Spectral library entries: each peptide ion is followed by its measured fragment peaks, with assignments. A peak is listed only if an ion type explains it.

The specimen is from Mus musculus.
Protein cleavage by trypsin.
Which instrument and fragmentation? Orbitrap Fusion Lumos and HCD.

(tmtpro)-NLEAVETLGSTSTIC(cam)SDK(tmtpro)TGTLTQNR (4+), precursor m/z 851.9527
102.055 6 imm. E
143.118 5 int. AV-CO
171.112 4 int. AV
175.119 10 y1
187.144 7 int. TL-CO
213.087 12 int. ET-H2O
215.139 4 int. TL
229.118 5 int. VE
231.098 4 int. ET
305.213 5 cleaved tag
417.219 3 y3
419.257 9 b1
518.268 5 y4
532.341 13 b2
631.353 3 y5
661.384 45 b3
704.428 4 a4
732.421 100 b4
789.423 9 y7
831.490 41 b5
842.937 19 y12^2
843.437 24 y12^2 M+1
890.468 5 y8
899.477 5 y13^2
899.979 9 y13^2 M+1
950.001 7 y14^2
960.533 20 b6
985.009 3 y15-NH3^2
993.515 10 y15^2
994.020 16 y15^2 M+1
1043.571 16 b7-H2O
1044.044 6 y16^2
1061.578 14 b7
1087.553 5 y17^2
1107.062 6 y18-H2O^2
1107.562 10 y18-NH3^2
1116.067 16 y18^2
1116.567 39 y18^2 M+1
1164.103 3 y19-NH3^2
1231.682 4 b9
1322.767 4 y9
1684.849 3 y12
Chance of being right: 0.99